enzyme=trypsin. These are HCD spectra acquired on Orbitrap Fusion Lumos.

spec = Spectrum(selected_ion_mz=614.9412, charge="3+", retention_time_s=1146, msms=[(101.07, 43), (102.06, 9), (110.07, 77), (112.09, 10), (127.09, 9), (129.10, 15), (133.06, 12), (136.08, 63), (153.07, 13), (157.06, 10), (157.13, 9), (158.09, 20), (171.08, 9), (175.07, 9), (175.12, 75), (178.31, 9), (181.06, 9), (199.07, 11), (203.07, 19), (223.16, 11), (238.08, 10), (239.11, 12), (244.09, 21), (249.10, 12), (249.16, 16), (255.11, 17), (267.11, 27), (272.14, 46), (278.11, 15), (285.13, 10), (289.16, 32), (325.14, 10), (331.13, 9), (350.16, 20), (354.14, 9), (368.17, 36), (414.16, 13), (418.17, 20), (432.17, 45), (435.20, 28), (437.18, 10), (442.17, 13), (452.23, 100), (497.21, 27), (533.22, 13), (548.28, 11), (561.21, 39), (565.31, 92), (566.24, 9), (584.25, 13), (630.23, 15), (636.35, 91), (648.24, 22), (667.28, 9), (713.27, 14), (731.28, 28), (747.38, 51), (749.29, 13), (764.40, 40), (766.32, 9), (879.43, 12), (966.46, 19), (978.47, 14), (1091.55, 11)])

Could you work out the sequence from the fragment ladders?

Precursor m/z 614.9412, charge 3+, neutral mass 1841.802 Da.

y ladder from the C-terminus, baseline water + proton = 19.018:
y1 175.12: +156.10 = R
y2 289.16: +114.04 = N
y3 452.23: +163.07 = Y
y4 565.31: +113.08 = L/I
y5 636.35: +71.04 = A
y6 764.40: +128.05 = Q
y7 879.43: +115.03 = D
y8 966.46: +87.03 = S
End of the y ladder to MH+: 876.35 = a gap of unknown composition

Take a proton (1.007) as the start and read the b series from the N-terminus:
b 432.17: +431.16 = a gap of unknown composition
b 561.21: +129.04 = E
b 648.24: +87.03 = S
b 749.29: +101.05 = T

Between the cleavages of b 749.29 and y 966.46, by the precursor mass: 128.07 = Q

Combined: <gap 431.16>ESTQSDQALYNR. These steps give only the mass of each gap. L is written for L/I.

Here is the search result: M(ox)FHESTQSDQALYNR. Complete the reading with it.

431.16 Da is M(ox)FH, whose residues add up to 431.163.
Peptide mass: 1841.800 Da (calculated).

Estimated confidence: confident
Fragment annotation:
175.12: y1
289.16: y2
452.23: y3
565.31: y4
636.35: y5
764.40: y6
879.43: y7
966.46: y8
432.17: b3
561.21: b4
648.24: b5
749.29: b6
158.09: y1-NH3
272.14: y2-NH3
435.20: y3-NH3
548.28: y4-NH3
747.38: y6-NH3
368.17: b3-CH4SO
414.16: b3-H2O
497.21: b4-CH4SO
584.25: b5-CH4SO
630.23: b5-H2O
731.28: b6-H2O
533.22: a4
175.07: int. SD-CO
203.07: int. SD
239.11: int. HE-CO
244.09: int. DQ
249.10: int. HE-H2O
267.11: int. HE
278.11: int. YN
285.13: int. FH
331.13: int. QSD
354.14: int. HES
101.07: immonium Q
102.06: immonium E
110.07: immonium H
112.09: immonium R-NH3
136.08: immonium Y